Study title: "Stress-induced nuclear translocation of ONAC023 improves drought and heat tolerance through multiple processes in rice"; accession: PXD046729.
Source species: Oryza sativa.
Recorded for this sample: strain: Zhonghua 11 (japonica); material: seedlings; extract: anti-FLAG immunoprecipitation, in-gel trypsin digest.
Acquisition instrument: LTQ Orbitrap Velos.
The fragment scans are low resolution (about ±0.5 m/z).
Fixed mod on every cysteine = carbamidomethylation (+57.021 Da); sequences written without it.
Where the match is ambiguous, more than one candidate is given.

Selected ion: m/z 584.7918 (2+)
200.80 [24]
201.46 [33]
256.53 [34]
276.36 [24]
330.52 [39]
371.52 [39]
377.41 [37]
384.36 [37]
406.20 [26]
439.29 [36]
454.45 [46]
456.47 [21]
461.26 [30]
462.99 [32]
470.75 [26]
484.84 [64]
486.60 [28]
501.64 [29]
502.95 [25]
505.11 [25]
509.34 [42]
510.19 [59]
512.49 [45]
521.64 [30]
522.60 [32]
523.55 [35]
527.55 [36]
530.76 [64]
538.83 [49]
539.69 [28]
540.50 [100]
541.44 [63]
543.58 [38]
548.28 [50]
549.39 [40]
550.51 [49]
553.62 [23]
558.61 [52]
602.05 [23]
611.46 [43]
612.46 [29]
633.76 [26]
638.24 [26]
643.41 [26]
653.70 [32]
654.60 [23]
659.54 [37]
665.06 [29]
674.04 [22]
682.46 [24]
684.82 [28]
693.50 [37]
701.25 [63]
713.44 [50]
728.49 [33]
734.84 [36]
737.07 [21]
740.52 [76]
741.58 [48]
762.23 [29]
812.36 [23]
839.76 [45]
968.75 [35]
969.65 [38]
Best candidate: SLEVT(+79.97)K(+42.01)IEK (98%)
Modified residues: phosphorylation on T5 and acetylation on K6 | Formula: C48H86N11O20P | Calculated monoisotopic mass: 1167.5788 Da | Intensity explained: 15% | Cleavages seen: 4 of 8
Peak identities: 201.46: b2 | 276.36: y2 | 330.52: b3 | 462.99: b8-H3PO4 2+ | 512.49: b5-H3PO4 | 682.46: b6-H3PO4 | 740.52: y5 | 839.76: y6 | 968.75: y7